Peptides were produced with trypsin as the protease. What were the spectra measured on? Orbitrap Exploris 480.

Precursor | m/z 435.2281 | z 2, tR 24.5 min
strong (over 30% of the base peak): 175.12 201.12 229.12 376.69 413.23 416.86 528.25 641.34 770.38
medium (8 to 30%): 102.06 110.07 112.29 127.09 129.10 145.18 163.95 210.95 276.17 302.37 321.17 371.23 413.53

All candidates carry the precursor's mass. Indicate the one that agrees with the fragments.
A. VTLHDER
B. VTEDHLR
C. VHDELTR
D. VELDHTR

D (VELDHTR).

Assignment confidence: 99%
Interpreted peaks: {"102.06": "immonium E", "110.07": "immonium H", "175.12": "y1", "201.12": "a2", "229.12": "b2", "276.17": "y2", "321.17": "y5 2+", "376.69": "y6-H2O 2+", "413.23": "y3", "528.25": "y4", "641.34": "y5", "770.38": "y6"}